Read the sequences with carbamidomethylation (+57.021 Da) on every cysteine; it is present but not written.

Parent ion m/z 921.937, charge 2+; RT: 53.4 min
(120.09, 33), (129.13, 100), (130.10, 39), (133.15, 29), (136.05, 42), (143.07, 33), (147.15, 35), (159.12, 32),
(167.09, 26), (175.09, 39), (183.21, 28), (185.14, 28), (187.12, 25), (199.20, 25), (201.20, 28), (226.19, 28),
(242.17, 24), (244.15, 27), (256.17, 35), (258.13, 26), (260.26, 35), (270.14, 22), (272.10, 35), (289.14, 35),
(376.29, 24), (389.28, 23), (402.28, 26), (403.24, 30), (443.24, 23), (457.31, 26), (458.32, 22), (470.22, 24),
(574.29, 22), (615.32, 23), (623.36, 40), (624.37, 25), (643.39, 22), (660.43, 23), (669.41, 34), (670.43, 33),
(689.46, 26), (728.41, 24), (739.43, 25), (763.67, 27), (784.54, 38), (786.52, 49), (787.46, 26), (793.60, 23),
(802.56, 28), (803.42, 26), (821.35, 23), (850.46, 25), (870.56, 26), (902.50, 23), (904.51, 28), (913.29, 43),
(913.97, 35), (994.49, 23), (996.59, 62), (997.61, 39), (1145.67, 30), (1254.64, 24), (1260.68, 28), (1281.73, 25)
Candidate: SSVCQNGNPIYSFELK - 99%
Modified residues: only the fixed ones; Elemental formula: C80H123N21O27S; Monoisotopic mass: 1841.8618 Da; Share of listed intensity explained: 33%; Bonds covered: 7 of 15; Protein: Glutathione peroxidase (A0A913XFZ4); Taxon: Exaiptasia diaphana
Peak assignments: immonium F = 120.09, y1-H2O = 129.13, immonium Y = 136.05, y1 or a2 = 147.15, b2 = 175.09, y2-H2O = 242.17, b3-H2O = 256.17, y2 = 260.26, y3 = 389.28, y5 = 623.36, y6 = 786.52, y6 isotope = 787.46, prec-H2O 2+ = 913.29, y8 = 996.59, y8 isotope = 997.61, y11 = 1281.73

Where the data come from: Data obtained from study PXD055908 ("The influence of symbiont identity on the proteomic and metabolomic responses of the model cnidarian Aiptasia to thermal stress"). The sample comes from Exaiptasia diaphana. Sample conditions: material: host tissue fraction (symbionts removed). Digestion of the proteins employed trypsin. The spectra come from Orbitrap Fusion Lumos, and fragmentation was by HCD. Fragment masses are of low resolution, good to about 0.5 m/z.